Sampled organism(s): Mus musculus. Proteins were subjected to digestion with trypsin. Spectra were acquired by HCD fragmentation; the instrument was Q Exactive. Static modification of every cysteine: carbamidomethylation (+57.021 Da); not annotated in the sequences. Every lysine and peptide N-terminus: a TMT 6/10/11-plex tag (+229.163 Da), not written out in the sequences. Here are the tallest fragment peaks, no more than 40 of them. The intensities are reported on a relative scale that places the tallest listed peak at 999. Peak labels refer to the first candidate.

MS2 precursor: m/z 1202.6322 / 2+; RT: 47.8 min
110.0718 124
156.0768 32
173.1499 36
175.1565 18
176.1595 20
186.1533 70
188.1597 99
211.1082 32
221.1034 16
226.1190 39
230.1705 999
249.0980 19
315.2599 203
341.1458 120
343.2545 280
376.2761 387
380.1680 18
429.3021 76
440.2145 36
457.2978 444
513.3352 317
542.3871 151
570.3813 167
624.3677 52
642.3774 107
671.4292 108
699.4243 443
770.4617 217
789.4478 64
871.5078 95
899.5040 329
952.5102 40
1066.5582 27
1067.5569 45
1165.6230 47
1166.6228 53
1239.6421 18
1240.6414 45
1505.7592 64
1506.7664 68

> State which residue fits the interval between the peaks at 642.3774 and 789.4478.
The peaks are 147.0704 apart, matching phenylalanine (F) with residue mass 147.0684.

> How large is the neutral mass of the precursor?
In daltons, 2403.250, from (m/z − 1.00728) × 2.

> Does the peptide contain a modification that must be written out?
None to report.

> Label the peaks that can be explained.
m/z 376.2761: y1
m/z 513.3352: y2
m/z 642.3774: y3
m/z 789.4478: y4
m/z 952.5102: y5
m/z 1066.5582: y6
m/z 1165.6230: y7
m/z 1505.7592: y10
m/z 343.2545: b1
m/z 457.2978: b2
m/z 570.3813: b3
m/z 699.4243: b4
m/z 770.4617: b5
m/z 899.5040: b6
m/z 1239.6421: b9
m/z 624.3677: y3-H2O
m/z 315.2599: a1
m/z 429.3021: a2
m/z 542.3871: a3
m/z 671.4292: a4
m/z 871.5078: a6
m/z 226.1190: PQ internal
m/z 341.1458: PQD internal
m/z 440.2145: PQDV internal
m/z 110.0718: imm H
m/z 230.1705: whole tag
m/z 1166.6228: y7 13C
m/z 1506.7664: y10 13C

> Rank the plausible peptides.
INLEAEPQDVNYFEHK
Estimated probability: 99%